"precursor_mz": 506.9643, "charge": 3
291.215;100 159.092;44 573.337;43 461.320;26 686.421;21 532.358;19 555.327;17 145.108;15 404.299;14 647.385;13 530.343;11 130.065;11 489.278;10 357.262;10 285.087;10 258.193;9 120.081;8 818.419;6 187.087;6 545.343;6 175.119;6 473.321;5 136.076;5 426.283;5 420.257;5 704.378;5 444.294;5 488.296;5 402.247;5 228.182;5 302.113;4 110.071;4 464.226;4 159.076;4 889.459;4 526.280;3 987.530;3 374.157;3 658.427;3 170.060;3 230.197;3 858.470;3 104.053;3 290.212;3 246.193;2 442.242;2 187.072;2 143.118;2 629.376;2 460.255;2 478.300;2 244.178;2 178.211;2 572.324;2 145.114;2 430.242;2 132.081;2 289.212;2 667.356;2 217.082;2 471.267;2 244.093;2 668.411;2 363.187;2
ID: [iTRAQ4plex]-LVSELWDAGIK[iTRAQ4plex], probability 99%
Modified residues: an iTRAQ 4-plex tag on the N-terminus and an iTRAQ 4-plex tag on K11; Calculated monoisotopic mass: 1517.8697 Da; Error: +0.9 ppm; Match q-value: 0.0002; Organism: Mus musculus; Stretches of unproven order: none
What each peak is:
291.215;100 [y1] 159.092;44 [Imm-W] 573.337;43 [b4] 461.320;26 [y3] 686.421;21 [b5] 532.358;19 [y4] 555.327;17 [b4-H2O] 145.108;15 [tag ion] 404.299;14 [y2] 647.385;13 [y5] 530.343;11 [n/a] 130.065;11 [n/a] 489.278;10 [n/a] 357.262;10 [b2] 285.087;10 [n/a] 258.193;9 [b1] 120.081;8 [n/a] 818.419;6 [n/a] 187.087;6 [n/a] 545.343;6 [a4] 175.119;6 [n/a] 473.321;5 [n/a] 136.076;5 [n/a] 426.283;5 [b3-H2O] 420.257;5 [n/a] 704.378;5 [n/a] 444.294;5 [b3] 488.296;5 [n/a] 402.247;5 [n/a] 228.182;5 [n/a] 302.113;4 [int. WD] 110.071;4 [n/a] 464.226;4 [n/a] 159.076;4 [int. DA-CO] 889.459;4 [n/a] 526.280;3 [n/a] 987.530;3 [b7] 374.157;3 [n/a] 658.427;3 [a5] 170.060;3 [n/a] 230.197;3 [a1] 858.470;3 [n/a] 104.053;3 [n/a] 290.212;3 [n/a] 246.193;2 [n/a] 442.242;2 [n/a] 187.072;2 [int. DA] 143.118;2 [n/a] 629.376;2 [y5-H2O] 460.255;2 [n/a] 478.300;2 [n/a] 244.178;2 [n/a] 178.211;2 [n/a] 572.324;2 [n/a] 145.114;2 [n/a] 430.242;2 [n/a] 132.081;2 [n/a] 289.212;2 [n/a] 667.356;2 [n/a] 217.082;2 [int. SE] 471.267;2 [n/a] 244.093;2 [int. DAG] 668.411;2 [b5-H2O] 363.187;2 [n/a]

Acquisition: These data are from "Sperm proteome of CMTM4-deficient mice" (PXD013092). The sample was sourced from Mus musculus. Experimental condition: material: sperm; itraq mix: Cmtm4 knockout and wild type. The proteins had been digested by trypsin. Data were collected on Q Exactive.